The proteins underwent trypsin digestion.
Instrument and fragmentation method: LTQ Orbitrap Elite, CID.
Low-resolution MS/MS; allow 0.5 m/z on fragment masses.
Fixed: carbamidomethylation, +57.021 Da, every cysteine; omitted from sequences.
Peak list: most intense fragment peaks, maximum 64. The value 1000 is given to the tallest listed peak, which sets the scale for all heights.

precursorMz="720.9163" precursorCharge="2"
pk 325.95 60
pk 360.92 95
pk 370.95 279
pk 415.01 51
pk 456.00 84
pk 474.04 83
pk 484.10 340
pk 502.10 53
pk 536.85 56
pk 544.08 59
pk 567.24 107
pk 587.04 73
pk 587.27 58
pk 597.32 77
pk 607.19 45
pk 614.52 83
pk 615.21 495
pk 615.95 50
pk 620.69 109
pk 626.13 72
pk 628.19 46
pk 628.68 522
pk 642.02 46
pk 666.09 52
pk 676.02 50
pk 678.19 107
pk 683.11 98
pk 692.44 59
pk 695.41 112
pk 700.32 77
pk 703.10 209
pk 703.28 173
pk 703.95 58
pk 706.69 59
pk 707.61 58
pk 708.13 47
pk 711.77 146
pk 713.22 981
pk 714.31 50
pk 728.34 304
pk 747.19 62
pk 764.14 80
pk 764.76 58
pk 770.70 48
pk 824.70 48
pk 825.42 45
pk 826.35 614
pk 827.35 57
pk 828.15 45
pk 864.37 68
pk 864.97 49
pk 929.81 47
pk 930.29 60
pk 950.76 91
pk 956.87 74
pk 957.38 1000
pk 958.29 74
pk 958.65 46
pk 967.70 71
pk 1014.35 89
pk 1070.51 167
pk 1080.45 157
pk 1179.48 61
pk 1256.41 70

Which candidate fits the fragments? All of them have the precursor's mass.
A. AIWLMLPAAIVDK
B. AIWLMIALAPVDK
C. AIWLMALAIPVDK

Answer: A

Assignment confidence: very strong
Peak annotations: {"y_3": 360.92, "b_3": 370.95, "a_4 or y_4-18": 456.00, "y_4": 474.04, "b_4": 484.10, "b_5": 615.21, "y_11^2": 628.68, "prec-18^2": 711.77, "y_7": 713.22, "y_7 M+1": 714.31, "b_6": 728.34, "b_7": 825.42, "y_8": 826.35, "y_8 M+1": 827.35, "y_9": 957.38, "y_9 M+1": 958.29, "y_10": 1070.51, "b_10": 1080.45, "b_11": 1179.48}